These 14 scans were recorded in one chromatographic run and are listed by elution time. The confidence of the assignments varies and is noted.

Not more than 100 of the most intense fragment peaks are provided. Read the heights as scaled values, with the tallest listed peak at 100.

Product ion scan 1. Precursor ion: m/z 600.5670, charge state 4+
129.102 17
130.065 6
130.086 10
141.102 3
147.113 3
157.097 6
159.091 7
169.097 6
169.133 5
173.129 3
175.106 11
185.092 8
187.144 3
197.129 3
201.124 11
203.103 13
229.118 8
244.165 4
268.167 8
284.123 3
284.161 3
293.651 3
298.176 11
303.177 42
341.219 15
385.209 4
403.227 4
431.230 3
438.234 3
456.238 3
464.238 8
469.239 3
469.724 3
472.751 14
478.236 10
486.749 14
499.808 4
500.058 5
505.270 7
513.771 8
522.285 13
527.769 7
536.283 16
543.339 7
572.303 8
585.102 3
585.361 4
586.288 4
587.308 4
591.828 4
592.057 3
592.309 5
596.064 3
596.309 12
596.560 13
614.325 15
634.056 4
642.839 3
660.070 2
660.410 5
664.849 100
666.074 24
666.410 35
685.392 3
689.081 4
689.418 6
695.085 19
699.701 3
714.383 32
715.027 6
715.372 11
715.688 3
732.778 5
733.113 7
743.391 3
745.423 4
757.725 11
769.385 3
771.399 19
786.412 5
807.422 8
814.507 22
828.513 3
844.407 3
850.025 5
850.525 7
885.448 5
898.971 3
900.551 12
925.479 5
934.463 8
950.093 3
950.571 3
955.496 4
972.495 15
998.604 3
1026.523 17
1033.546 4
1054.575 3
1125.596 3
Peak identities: y2 303.177; y5 586.288; y5^2+ 293.651; y8 885.448; y11^2+ 614.325; y12^2+ 664.849; y13^2+ 714.383; y14^2+ 807.422; y19^3+ 715.027; y20^3+ 757.725; b2^2+ 129.102; b7 786.412; b8 972.495; b8^2+ 486.749; b9^2+ 536.283; b19^3+ 699.701; b7-17 769.385; b8-17^2+ 478.236; b9-17^2+ 527.769; b16-17^2+ 898.971; parent-18^4+ 596.064; parent-17^4+ 596.309; internal PAD 284.123; imm. W 159.091; parent-17^4+ M+1 596.560
Top hit: KKDKDGNWVTSVRPTTPADQR
Reliability: 0.90
Precursor error: +1.5 ppm | Intensity explained: 41%

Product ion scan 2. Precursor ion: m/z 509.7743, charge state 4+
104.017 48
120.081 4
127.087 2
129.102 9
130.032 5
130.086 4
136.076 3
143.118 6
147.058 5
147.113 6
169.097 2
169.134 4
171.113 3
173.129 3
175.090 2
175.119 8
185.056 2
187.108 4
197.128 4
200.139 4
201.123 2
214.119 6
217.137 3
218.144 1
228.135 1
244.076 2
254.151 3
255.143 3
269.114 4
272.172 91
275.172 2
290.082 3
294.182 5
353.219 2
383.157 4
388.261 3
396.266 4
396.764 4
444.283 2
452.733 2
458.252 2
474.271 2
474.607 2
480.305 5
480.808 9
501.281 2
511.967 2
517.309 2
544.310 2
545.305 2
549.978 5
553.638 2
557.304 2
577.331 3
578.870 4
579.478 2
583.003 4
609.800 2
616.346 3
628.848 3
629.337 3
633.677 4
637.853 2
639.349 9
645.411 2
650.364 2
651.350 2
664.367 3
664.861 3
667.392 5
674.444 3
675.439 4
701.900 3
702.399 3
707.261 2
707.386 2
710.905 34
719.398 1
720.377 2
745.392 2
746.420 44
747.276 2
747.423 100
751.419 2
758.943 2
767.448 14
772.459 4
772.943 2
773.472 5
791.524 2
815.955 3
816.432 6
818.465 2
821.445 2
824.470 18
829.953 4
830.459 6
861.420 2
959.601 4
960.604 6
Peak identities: no ion series assigned
Top hit: unassigned

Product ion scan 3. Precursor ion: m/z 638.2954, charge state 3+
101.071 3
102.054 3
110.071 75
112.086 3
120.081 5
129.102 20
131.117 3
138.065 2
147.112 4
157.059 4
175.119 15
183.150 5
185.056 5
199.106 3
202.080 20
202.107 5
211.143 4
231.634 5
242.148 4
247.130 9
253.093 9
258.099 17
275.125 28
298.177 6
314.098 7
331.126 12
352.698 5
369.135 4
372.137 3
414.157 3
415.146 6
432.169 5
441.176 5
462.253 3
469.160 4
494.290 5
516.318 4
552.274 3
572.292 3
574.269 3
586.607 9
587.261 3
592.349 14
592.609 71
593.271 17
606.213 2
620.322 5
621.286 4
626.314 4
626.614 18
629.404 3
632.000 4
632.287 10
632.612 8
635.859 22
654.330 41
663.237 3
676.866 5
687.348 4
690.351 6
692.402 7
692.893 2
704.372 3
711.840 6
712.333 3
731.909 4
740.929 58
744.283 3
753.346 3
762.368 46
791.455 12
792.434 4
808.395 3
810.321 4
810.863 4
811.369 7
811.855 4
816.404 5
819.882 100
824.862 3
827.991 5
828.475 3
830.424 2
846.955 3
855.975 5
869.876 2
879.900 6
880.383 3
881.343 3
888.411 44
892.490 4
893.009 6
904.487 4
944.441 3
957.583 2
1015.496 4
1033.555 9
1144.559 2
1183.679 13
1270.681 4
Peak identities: y1 175.119; y3 462.253; y3^2+ 231.634; y5^2+ 352.698; y9^2+ 552.274; y11^2+ 654.330; y12^2+ 711.840; y13^2+ 762.368; y14^2+ 819.882; y15^2+ 888.411; y15^3+ 592.609; b2 275.125; b2^2+ 138.065; b6 663.237; b7 810.321; b8 881.343; b8^2+ 441.176; b15^2+ 869.876; y4-17 574.269; y5-17 687.348; y6-17 816.404; y8-17 1015.496; y14-18^2+ 810.863; y14-17^2+ 811.369; y15-17^2+ 879.900; b3-18 372.137; b8-18^2+ 432.169; a2 247.130; parent-18^3+ 632.287; parent-17^3+ 632.612; internal HD 253.093; imm. Q 101.071; imm. E 102.054; imm. H 110.071; imm. R-17 112.086; imm. F 120.081
Top hit: HHDTDGFAAQELEMRR
Reliability: 0.99
Precursor error: -0.1 ppm | Intensity explained: 55%

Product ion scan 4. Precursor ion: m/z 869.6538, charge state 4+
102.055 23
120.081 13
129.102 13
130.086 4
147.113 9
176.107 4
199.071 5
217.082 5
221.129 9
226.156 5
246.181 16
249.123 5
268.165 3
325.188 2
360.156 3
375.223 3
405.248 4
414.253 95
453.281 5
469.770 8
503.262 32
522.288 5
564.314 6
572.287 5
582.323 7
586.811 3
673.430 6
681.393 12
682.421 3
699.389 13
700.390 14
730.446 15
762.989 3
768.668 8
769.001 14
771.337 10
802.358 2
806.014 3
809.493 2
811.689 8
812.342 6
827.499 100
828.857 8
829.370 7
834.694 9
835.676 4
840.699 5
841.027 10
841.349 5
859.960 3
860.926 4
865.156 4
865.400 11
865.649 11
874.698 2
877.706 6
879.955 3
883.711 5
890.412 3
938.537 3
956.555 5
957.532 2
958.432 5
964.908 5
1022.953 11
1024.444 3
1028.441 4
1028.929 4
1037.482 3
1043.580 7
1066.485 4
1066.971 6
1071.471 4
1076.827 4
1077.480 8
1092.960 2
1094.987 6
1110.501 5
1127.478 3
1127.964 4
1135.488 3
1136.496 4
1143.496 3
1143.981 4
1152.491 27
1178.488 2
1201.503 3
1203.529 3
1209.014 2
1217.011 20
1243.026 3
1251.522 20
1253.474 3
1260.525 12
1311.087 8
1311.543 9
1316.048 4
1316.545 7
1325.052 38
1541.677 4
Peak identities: y1 147.113; y2 246.181; y3 375.223; y6 673.430; y7 730.446; y8 827.499; y8^2+ 414.253; y9 956.555; y10 1043.580; y10^2+ 522.288; y11^2+ 586.811; b2 249.123; b9 1135.488; b15^2+ 958.432; b16^2+ 1022.953; b17^2+ 1066.485; b18^2+ 1094.987; b19^2+ 1152.491; b19^3+ 768.668; b20^2+ 1217.011; b20^3+ 811.689; b21^2+ 1260.525; b21^3+ 840.699; b22^2+ 1325.052; b22^3+ 883.711; b28^3+ 1077.480; b29^3+ 1110.501; y1-18 129.102; y1-17 130.086; y8-18 809.493; y8-18^2+ 405.248; y9-18 938.537; y9-18^2+ 469.770; b3-18 360.156; b19-18^2+ 1143.496; b19-17^2+ 1143.981; b21-18^2+ 1251.522; b22-18^2+ 1316.048; b22-17^2+ 1316.545; a2 221.129; parent-18^4+ 865.156; parent-17^4+ 865.400; internal ES-18 199.071; internal ES 217.082; internal PGGL 325.188; internal PGGLK 453.281; internal PGGLKE 582.323; imm. E 102.055; imm. F 120.081; b19^3+ M+1 769.001; b21^3+ M+1 841.027; parent-17^4+ M+1 865.649; b9 M+1 1136.496
Top hit: FTELDDEREHRLDQMESGDESEPGGLKEVK
Reliability: 0.99
Precursor error: +0.5 ppm | Intensity explained: 71%

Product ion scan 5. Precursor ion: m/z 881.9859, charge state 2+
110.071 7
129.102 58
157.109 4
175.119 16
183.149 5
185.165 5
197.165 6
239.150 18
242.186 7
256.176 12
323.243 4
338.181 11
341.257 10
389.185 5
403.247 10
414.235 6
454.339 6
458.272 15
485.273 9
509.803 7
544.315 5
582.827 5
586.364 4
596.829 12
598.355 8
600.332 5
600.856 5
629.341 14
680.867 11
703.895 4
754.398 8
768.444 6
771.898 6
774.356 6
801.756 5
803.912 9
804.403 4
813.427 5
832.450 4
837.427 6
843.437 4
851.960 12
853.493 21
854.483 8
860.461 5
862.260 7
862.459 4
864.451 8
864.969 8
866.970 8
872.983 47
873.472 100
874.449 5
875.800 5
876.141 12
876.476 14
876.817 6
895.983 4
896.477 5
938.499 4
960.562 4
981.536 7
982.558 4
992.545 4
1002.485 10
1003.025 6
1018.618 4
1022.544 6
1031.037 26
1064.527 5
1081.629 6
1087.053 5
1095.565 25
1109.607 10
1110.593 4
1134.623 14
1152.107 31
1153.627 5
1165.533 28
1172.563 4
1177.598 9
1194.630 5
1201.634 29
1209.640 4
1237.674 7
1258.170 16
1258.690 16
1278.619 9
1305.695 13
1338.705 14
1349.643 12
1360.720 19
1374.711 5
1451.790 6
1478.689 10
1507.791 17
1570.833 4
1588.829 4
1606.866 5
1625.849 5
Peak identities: y1 175.119; y4 458.272; y5 586.364; y9 960.562; y11 1134.623; y13 1360.720; y13^2+ 680.867; y14 1507.791; y14^2+ 754.398; y15^2+ 832.450; b2 256.176; b3 403.247; b5 629.341; b10 1064.527; b11 1177.598; b12 1305.695; y1-18 157.109; b2-17 239.150; b15-18 1570.833; parent-18^2+ 872.983; parent-17^2+ 873.472
Top hit: VRFPESSGFGIKPVSR
Reliability: 0.99
Precursor error: +2.6 ppm | Intensity explained: 33%

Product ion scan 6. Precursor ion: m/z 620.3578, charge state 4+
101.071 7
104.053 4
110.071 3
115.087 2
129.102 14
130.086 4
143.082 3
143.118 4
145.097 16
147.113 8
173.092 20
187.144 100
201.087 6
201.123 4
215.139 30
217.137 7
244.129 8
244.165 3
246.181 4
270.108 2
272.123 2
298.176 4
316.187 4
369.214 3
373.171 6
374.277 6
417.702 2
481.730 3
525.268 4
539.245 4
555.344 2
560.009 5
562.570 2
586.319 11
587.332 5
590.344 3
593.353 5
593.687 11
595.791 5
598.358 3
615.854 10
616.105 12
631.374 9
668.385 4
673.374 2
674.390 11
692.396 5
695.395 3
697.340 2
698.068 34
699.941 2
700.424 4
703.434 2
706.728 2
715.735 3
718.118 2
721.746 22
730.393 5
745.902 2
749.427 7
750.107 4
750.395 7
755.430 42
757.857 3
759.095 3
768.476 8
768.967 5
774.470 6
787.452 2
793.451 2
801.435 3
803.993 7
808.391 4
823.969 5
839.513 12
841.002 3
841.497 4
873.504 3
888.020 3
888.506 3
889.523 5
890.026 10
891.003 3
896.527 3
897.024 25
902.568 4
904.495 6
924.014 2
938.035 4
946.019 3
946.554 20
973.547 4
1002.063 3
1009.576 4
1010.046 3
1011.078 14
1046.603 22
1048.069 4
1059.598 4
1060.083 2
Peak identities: y1 147.113; y2 246.181; y3 374.277; y6 703.434; y7 774.470; y8 902.568; y12^2+ 699.941; y13^2+ 768.476; y14^2+ 803.993; y15^2+ 839.513; y15^3+ 560.009; y16^2+ 897.024; y16^3+ 598.358; y17^2+ 946.554; y17^3+ 631.374; y18^2+ 1011.078; y18^3+ 674.390; y19^2+ 1046.603; y19^3+ 698.068; y20^3+ 721.746; y21^3+ 755.430; b2 215.139; b3 316.187; y1-18 129.102; y1-17 130.086; y16-18^2+ 888.020; b3-18 298.176; b4-18 369.214; b12-18^2+ 595.791; a2 187.144; parent-18^4+ 615.854; parent-17^4+ 616.105; internal AA-28 115.087; internal AA 143.082; internal TA-28 145.097; internal TA 173.092; internal AE 201.087; internal DK 244.129; internal AAE 272.123; internal TAAE 373.171; imm. Q 101.071; imm. H 110.071
Top hit: TLTAAEVDAAHQRVLKALTDKVK
Reliability: 0.99
Precursor error: +2.2 ppm | Intensity explained: 70%

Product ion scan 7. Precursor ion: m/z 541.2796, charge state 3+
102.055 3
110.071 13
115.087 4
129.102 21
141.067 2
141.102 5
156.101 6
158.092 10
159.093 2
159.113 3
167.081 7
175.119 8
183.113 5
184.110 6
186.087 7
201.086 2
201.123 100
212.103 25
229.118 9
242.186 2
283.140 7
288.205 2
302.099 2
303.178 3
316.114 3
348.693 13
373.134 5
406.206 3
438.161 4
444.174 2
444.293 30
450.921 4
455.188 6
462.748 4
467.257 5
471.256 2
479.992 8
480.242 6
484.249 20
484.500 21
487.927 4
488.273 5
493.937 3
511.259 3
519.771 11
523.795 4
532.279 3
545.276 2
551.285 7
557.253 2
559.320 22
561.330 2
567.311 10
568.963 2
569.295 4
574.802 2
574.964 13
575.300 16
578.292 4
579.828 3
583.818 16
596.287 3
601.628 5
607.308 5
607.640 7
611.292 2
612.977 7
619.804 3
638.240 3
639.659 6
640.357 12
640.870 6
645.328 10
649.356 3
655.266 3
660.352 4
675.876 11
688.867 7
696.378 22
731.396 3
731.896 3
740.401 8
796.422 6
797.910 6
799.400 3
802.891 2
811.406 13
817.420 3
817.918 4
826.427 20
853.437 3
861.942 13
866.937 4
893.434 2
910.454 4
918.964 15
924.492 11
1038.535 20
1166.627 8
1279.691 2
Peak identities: y1 175.119; y6 649.356; y10^2+ 467.257; y11^2+ 523.795; y12^2+ 567.311; y13^2+ 660.352; y14^2+ 688.867; y1-17 158.092; y5-17 575.300; imm. W 159.093
Top hit: SGTGWSLGLGGGGFRGR
Reliability: 0.90
Precursor error: +3.0 ppm | Intensity explained: 9%
Probably co-isolated: DIPNAGDEALKNLDHDGVIR, charge 4, m/z 541.28; its peaks: b2 229.118; y2 288.205; y4 444.293; y5 559.320; y6 696.378; y7 811.406; y8 924.492; y9 1038.535; y10 1166.627

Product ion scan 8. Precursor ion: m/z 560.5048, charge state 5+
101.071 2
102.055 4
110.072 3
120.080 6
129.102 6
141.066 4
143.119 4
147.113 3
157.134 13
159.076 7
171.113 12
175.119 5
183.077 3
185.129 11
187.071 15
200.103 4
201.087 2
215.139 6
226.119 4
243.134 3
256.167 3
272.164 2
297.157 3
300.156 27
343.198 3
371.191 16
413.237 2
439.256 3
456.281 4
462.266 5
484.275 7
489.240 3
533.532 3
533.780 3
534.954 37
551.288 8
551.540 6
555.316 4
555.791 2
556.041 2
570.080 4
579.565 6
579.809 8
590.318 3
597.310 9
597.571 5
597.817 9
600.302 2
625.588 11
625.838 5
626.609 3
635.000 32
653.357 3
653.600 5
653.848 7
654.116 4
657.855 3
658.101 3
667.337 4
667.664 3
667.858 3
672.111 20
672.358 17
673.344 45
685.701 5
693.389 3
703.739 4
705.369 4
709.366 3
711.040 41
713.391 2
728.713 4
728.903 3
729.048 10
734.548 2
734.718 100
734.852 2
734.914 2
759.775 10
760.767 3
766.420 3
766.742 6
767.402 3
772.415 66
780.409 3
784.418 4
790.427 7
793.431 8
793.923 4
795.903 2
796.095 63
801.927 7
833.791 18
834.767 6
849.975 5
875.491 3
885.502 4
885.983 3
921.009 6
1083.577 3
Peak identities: y1 175.119; y4 462.266; y5 590.318; y8 875.491; y14^2+ 801.927; y14^3+ 534.954; y17^3+ 635.000; y18^3+ 673.344; y19^3+ 711.040; y20^3+ 734.718; y21^3+ 772.415; y22^3+ 796.095; y23^3+ 833.791; b2 171.113; b3 300.156; b4 413.237; b5 484.275; y6-18^2+ 343.198; y11-18^2+ 657.855; a2 143.119; a3 272.164; a5 456.281; internal LA-28 157.134; internal GE-28 159.076; internal LA 185.129; internal GE 187.071; internal EL-28 215.139; internal EL 243.134; internal ALA 256.167; internal GELA 371.191; imm. Q 101.071; imm. E 102.055
Top hit: IGELALALDGKDGRGWRDTAIQSLSR
Reliability: 0.99
Precursor error: +1.5 ppm | Intensity explained: 64%

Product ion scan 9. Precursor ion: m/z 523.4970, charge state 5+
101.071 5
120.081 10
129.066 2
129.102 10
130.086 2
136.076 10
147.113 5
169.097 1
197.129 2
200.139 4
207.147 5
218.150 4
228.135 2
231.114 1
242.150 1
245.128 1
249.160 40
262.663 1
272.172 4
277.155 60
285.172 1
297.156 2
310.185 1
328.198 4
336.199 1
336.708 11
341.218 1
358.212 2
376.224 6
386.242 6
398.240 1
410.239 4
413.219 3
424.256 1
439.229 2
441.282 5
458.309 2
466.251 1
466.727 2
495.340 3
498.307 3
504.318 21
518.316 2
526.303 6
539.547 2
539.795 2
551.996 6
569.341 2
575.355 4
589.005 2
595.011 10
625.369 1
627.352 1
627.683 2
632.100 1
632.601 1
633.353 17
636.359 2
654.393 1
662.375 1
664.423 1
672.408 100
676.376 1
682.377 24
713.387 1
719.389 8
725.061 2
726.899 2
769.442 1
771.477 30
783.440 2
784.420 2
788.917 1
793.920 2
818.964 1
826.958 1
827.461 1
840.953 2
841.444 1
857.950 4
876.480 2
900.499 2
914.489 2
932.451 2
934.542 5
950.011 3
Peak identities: y1 147.113; y2 218.150; y14^3+ 518.316; y15^3+ 551.996; y16^3+ 595.011; y17^3+ 633.353; y18^3+ 682.377; y19^3+ 725.061; b2 200.139; b3 328.198; b4 441.282; b5 569.341; b5^2+ 285.172; y1-18 129.102; y1-17 130.086; y9-18^2+ 498.307; y12-18^2+ 654.393; b3-18 310.185; b4-17 424.256; imm. Q 101.071; imm. F 120.081
Top hit: AKQIQFDETARQALLRGVEQIAK
Reliability: 0.90
Precursor error: +3.4 ppm | Intensity explained: 23%
Probably co-isolated: LYVPAPFLK, charge 2, m/z 524.32; its peaks: b2 277.155; b3 376.224; y4 504.318; y5 575.355; y6 672.408; y7 771.477; y8 934.542

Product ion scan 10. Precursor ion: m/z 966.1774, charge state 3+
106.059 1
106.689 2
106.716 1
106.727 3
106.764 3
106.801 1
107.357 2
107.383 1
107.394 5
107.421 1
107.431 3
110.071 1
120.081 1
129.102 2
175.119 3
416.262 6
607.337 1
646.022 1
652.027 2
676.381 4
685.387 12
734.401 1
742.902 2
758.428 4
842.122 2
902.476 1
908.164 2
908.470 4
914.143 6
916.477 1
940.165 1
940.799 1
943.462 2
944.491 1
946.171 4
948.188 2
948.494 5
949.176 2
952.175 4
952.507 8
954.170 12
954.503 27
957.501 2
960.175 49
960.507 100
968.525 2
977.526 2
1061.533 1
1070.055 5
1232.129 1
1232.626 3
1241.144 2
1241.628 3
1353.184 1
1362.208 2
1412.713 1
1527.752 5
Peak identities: y1 175.119; y3 416.262; y6 758.428; y12^2+ 685.387; y13^2+ 742.902; y17^2+ 977.526; b8 943.462; b12 1412.713; b13 1527.752; b19^2+ 1070.055; b22^2+ 1241.144; y8-18 968.525; y12-18^2+ 676.381; b19-17^2+ 1061.533; b22-18^2+ 1232.129; b22-17^2+ 1232.626; b24-17^2+ 1353.184; parent-18^3+ 960.175; parent-17^3+ 960.507
Top hit: IMENNLLDRLAEDGRLGIDRADLQR
Reliability: 0.90
Precursor error: +4.1 ppm | Intensity explained: 63%

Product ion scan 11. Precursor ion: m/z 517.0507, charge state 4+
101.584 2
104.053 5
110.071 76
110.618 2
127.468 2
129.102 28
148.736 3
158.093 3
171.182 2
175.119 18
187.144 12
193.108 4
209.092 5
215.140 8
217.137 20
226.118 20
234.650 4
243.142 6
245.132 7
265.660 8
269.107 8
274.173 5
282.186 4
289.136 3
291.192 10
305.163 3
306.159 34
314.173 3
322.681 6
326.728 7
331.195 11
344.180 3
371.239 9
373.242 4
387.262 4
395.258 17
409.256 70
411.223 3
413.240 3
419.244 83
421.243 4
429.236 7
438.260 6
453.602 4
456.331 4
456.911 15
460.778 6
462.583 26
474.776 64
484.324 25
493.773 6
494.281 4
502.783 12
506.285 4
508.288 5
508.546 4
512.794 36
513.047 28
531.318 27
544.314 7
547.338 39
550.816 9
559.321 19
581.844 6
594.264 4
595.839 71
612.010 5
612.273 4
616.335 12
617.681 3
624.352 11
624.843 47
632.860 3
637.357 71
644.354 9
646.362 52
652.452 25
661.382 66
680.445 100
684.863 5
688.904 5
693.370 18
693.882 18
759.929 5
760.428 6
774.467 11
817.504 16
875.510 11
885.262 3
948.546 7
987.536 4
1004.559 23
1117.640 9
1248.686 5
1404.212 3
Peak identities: y1 175.119; y2 306.159; y3 419.244; y4 547.338; y4^2+ 274.173; y5 661.382; y5^2+ 331.195; y6 774.467; y7 875.510; y7^2+ 438.260; y8 1004.559; y8^2+ 502.783; y9 1117.640; y9^2+ 559.321; y10 1248.686; y10^2+ 624.843; y11^2+ 693.370; y11^3+ 462.583; y15^3+ 617.681; b2 215.140; b3 371.239; b4 484.324; b5^2+ 291.192; b6 680.445; b7 817.504; b7^2+ 409.256; b8 948.546; b8^2+ 474.776; b9^2+ 531.318; b10^2+ 595.839; b11^2+ 646.362; b13^2+ 759.929; y1-17 158.093; y2-17 289.136; y4-17^2+ 265.660; y5-17 644.354; y5-17^2+ 322.681; y8-17 987.536; y8-18^2+ 493.773; y9-17^2+ 550.816; y10-17^2+ 616.335; y11-17^2+ 684.863; b5-18^2+ 282.186; b11-18^2+ 637.357; a2 187.144; a4 456.331; a6 652.452; parent-17^4+ 512.794; internal MI-28 217.137; internal MI 245.132; internal HM 269.107; internal IET 344.180; imm. M 104.053; imm. H 110.071; parent-17^4+ M+1 513.047; b13^2+ M+1 760.428
Top hit: TIRIPVHMIETINKLMR
Reliability: 0.99
Precursor error: +1.8 ppm | Intensity explained: 84%

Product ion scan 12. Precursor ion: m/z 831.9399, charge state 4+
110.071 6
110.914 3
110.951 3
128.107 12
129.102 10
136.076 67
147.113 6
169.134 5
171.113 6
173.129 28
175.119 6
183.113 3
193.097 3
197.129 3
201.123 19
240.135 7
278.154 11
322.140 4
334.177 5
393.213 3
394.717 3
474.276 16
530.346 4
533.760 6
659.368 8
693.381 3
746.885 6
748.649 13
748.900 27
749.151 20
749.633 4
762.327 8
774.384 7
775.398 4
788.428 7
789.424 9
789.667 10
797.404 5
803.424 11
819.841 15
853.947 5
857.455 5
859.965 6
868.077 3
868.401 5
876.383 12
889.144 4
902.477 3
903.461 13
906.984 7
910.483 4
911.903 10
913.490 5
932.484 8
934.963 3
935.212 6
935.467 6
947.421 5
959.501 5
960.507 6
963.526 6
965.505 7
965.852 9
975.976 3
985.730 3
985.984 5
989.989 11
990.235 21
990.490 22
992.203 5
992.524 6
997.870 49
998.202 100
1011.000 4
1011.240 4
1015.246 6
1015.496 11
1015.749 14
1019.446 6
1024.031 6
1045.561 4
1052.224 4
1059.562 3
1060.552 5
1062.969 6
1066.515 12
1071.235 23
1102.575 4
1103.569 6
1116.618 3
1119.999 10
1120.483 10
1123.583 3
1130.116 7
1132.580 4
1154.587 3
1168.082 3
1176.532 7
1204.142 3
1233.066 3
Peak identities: y1 175.119; y4 530.346; y6 788.428; y6^2+ 394.717; y7 903.461; y8 1066.515; y8^2+ 533.760; y17^2+ 989.989; y25^3+ 965.505; y26^3+ 997.870; y26^4+ 748.649; y27^3+ 1052.224; y28^3+ 1071.235; b2 171.113; b3 334.177; b18^2+ 959.501; b19^2+ 1024.031; b21^2+ 1130.116; b25^3+ 932.484; imm. Y 136.076; y26^4+ M+1 748.900; y26^4+ M+2 749.151; y17^2+ M+1 990.490; y26^3+ M+1 998.202
Top hit: IGYPVMVRPSFVLGGRGMEVIYDEENLKR
Reliability: 0.90
Precursor error: +4.4 ppm | Intensity explained: 46%

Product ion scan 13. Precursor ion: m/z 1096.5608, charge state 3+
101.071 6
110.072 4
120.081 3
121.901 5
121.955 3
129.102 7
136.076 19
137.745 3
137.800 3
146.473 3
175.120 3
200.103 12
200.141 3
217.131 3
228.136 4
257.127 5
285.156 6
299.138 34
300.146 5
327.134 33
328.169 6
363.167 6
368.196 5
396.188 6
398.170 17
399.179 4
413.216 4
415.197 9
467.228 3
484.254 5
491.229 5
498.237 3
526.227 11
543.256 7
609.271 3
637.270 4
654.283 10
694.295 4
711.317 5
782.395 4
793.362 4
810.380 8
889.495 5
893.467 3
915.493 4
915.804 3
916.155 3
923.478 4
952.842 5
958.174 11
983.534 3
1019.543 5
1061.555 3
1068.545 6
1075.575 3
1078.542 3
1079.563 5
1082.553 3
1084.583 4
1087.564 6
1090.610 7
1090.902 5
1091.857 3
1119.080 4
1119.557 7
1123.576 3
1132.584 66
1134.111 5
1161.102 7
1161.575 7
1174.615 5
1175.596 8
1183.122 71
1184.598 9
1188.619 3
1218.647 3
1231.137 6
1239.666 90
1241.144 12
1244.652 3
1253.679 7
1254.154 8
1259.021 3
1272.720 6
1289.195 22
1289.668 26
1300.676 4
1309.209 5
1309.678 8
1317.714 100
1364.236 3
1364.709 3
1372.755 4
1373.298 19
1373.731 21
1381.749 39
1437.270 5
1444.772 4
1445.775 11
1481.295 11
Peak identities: y15^2+ 889.495; y17^2+ 1019.543; y19^2+ 1132.584; y20^2+ 1183.122; y21^2+ 1239.666; y22^2+ 1289.195; y23^2+ 1317.714; y24^2+ 1381.749; y25^2+ 1445.775; y26^2+ 1481.295; b2 327.134; b3 398.170; b4 526.227; b5 654.283; b6 711.317; b7 810.380; b8 923.478; y1-18 129.102; y10-17 1174.615; y19-18^2+ 1123.576; y21-17^2+ 1231.137; y23-17^2+ 1309.209; y24-18^2+ 1372.755; y25-17^2+ 1437.270; b5-17 637.270; b6-17 694.295; b7-17 793.362; b20-18^2+ 1161.575; a2 299.138; a4 498.237; a7 782.395; parent-17^3+ 1090.902; internal NL-28 200.141; internal NL 228.136; internal QQ 257.127; internal QGV 285.156; internal QQGV 413.216; internal YAQQ 491.229; imm. Q 101.071; imm. F 120.081; imm. Y 136.076
Top hit: YYAQQGVITPEMEFVAIRENLGREQAFK
Reliability: 0.90
Precursor error: +4.9 ppm | Intensity explained: 66%

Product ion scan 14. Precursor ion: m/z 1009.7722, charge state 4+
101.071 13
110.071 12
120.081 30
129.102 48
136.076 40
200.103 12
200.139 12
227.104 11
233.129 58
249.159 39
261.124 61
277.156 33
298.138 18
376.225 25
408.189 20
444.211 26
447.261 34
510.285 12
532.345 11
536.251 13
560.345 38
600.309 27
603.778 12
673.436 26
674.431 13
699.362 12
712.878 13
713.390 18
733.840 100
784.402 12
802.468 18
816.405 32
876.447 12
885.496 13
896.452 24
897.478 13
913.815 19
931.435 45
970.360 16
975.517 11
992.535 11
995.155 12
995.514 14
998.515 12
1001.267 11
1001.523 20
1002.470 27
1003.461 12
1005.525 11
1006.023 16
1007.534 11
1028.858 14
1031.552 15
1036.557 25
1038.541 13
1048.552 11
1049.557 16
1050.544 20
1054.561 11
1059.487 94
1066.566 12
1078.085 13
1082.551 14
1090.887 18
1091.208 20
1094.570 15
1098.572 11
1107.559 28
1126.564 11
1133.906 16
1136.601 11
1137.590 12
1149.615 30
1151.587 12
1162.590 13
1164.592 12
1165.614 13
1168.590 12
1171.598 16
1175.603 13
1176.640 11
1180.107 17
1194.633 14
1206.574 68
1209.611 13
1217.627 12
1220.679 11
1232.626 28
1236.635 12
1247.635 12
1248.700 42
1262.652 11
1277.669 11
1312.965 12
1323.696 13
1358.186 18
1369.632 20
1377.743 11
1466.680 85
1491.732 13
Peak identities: y4 444.211; y5 600.309; y6 713.390; y7 816.405; y8 931.435; y9 1002.470; y10 1059.487; y11 1206.574; y11^2+ 603.778; y12 1369.632; y13 1466.680; y13^2+ 733.840; b2 277.156; b3 376.225; b4 447.261; b5 560.345; b6 673.436; b7 802.468; b9 1066.566; b10 1194.633; y2-18 200.103; b8-18 885.496; b9-18 1048.552; b10-18 1176.640; a2 249.159; parent-17^4+ 1005.525; internal PE 227.104; internal PY-28 233.129; internal PY 261.124; internal PEA 298.138; internal PYFGA 536.251; imm. Q 101.071; imm. F 120.081; imm. Y 136.076
Top hit: LYVALLETYQQPDGSIRIPEALVPYFGADCIRPEQA
Reliability: 0.99
Precursor error: +3.6 ppm | Intensity explained: 52%

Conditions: Organism(s): Akkermansia muciniphila ATCC BAA-835. The sample: strain: MucT (ATCC BAA-835); material: cells; medium: basal medium; treatment: vehicle control; time: 12 h. Protease used: trypsin. Instrument used: Orbitrap Exploris 480. Fragmentation used: HCD.